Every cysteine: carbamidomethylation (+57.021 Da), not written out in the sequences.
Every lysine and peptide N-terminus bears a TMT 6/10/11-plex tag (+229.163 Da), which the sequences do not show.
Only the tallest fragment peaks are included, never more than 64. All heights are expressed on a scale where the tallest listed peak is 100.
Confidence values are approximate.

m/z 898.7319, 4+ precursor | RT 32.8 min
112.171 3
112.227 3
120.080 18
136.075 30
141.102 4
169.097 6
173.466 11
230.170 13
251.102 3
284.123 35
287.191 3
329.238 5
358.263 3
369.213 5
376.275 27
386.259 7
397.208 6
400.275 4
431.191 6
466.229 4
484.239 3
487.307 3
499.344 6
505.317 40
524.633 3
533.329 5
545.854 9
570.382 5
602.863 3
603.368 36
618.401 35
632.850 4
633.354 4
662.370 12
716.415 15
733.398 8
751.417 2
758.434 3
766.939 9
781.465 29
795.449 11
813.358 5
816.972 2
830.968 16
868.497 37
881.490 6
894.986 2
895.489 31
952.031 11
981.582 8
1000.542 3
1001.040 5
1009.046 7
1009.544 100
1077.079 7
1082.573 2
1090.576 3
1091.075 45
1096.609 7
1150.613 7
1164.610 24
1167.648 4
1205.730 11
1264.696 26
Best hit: VAVAYKDPETGAELDYFPADLSYLEK, near certain, 99%
Formula: C158[13C]12H258N31[15N]3O50 | Share of listed intensity explained: 87% | Bonds covered: 23 of 25 | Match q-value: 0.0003 | Taxon: Chaetomium thermophilum
Peak annotations: y1 at 376.275; y2 at 505.317; y3 at 618.401; y4 at 781.465; y5 at 868.497; y6 at 981.582; y7 at 1096.609; y8 at 1167.648; y9 at 1264.696; y9^2 at 632.850; b1 at 329.238; b2 at 400.275; b3 at 499.344; b4 at 570.382; b6^2 at 545.854; b7 at 1205.730; b7^2 at 603.368; b9^2 at 716.415; b10^2 at 766.939; b11^2 at 795.449; b12^2 at 830.968; b13^2 at 895.489; b14^2 at 952.031; b15^2 at 1009.544; b16^2 at 1091.075; b17^2 at 1164.610; y1-H2O at 358.263; y2-H2O at 487.307; y8-NH3 at 1150.613; b15-H2O^2 at 1000.542; b15-NH3^2 at 1001.040; int PA-CO at 141.102; int PA at 169.097; int SY at 251.102; int PAD at 284.123; int PADL at 397.208; int FPAD at 431.191; int PADLS at 484.239; imm(F) at 120.080; imm(Y) at 136.075; intact tag at 230.170; y9^2 M+1 at 633.354

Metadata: Taxonomy: Thermochaetoides thermophila. The sample: strain: CGMCC 3.17990; material: mycelium; medium: CCM medium; time: 3 days growth; temperature: 30, 50 and 55 °C mixed in one TMT set; fraction: 17. Peptides were generated by digestion with trypsin. Spectra were recorded on Q Exactive Plus using HCD fragmentation.